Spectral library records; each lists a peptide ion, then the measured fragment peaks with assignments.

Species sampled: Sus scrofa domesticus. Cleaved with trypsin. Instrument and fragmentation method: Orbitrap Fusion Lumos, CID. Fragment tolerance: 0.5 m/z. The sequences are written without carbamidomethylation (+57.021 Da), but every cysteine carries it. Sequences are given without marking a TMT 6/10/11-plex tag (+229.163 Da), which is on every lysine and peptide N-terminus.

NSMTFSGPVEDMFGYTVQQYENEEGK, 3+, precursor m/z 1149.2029
<peaks>
433.27|16 y2
562.21|18 b3 or y3
563.31|7
691.72|10
763.70|8
805.28|16 y5
806.33|11
810.32|16 b5
811.29|8 b5 M+1
836.99|11 b13^2+
865.51|15 b14^2+
887.84|17 y13^2+
897.34|11 b6
898.27|10
934.38|18 y6
935.41|14 y6 M+1
947.51|19
953.38|9
954.28|11 b7
955.37|8 b7 M+1
961.17|7 y14^2+
988.40|8 b16-H2O^2+
989.20|16
998.23|8
1038.63|100
1097.47|27 y7
1098.46|19 y7 M+1
1099.34|8
1100.97|14
1108.73|8
1109.85|14
1127.04|9
1175.72|20
1225.48|13 y8
1226.42|17
1247.88|9
1257.30|61
1267.56|11
1275.47|8 y20^2+
1280.51|8
1318.90|10 y21^2+
1319.92|8
1321.33|7 b21^2+
1336.55|10 y9-NH3
1337.48|10 y9-NH3 M+1
1353.55|22 y9
1354.56|21 y9 M+1
1355.54|10
1378.79|8
1435.30|8
1443.46|46
1453.62|7
1507.48|8
1508.30|13 y24^2+
1526.53|9
1527.71|12
1536.34|13
1553.52|8
1554.57|11
1672.56|9 b13
1673.52|17
1674.60|10
1893.65|13
1894.64|8
</peaks>
Confidence: very high

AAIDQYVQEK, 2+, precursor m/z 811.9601
<peaks>
372.17|25 b2
376.22|28 y1
485.22|16 b3
600.34|99 b4
601.32|17 b4 M+1
633.26|29 y3
727.44|14
728.35|20 b5
732.25|26 y4
733.14|21
743.18|16
747.92|15
754.69|15
758.25|15
761.88|13
762.95|28
771.05|16
771.78|19
772.65|16
773.75|15
776.20|20
778.80|16
779.72|48
780.43|18
781.18|14
782.10|24
783.11|15
785.08|58
787.38|35
789.04|26
789.92|24
790.75|56
791.94|21
793.86|68
795.32|15
796.02|34
797.18|17
798.05|18
798.92|14
799.94|30
800.90|18
802.99|70 p-H2O^2+
839.49|14
891.48|41 b6
895.56|28 y5
908.37|20
938.35|13
990.44|24 b7
1004.41|14
1005.46|15 y6-H2O
1006.50|34 y6-NH3
1007.71|14
1023.57|100 y6
1118.52|26 b8
1138.57|67 y7
1139.91|21
1247.58|26 b9
1251.58|15 y8
1322.61|21 y9
1393.58|15
1464.63|37
1465.66|47
1466.71|17
1467.67|25
</peaks>
Confidence: very high

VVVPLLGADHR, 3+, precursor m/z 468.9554
<peaks>
156.44|6
175.16|4 y1
213.12|6
257.06|4
278.08|9 y5^2+
302.23|7
312.63|62
322.15|4
334.76|30 y6^2+
340.03|45
369.44|12 b5^2+
376.21|18
377.17|5
386.18|5
394.05|4
395.14|5
401.19|4
402.75|5
404.48|8
406.52|5
412.21|4
418.36|9
419.46|5
423.13|6
424.15|6
425.84|22 b6^2+
427.36|39 y3
433.32|10
436.76|5
439.80|25 y8^2+
441.23|7
442.58|4
445.35|5
446.43|8
447.25|7
447.86|8
448.82|5
450.98|19
452.16|11
453.18|9
454.50|35 b7^2+
457.11|19
459.98|62
462.97|18
498.19|10 y4
527.44|63 b3
537.13|4
555.38|100 y5
560.04|6
561.15|6
562.15|5
568.17|4
592.69|4
595.49|5
602.30|5
625.00|5
649.24|5
668.51|37 y6
736.58|7
737.42|72 b5
738.55|14 b5 M+1
781.25|9
804.27|4
850.56|4 b6
</peaks>
Confidence: very high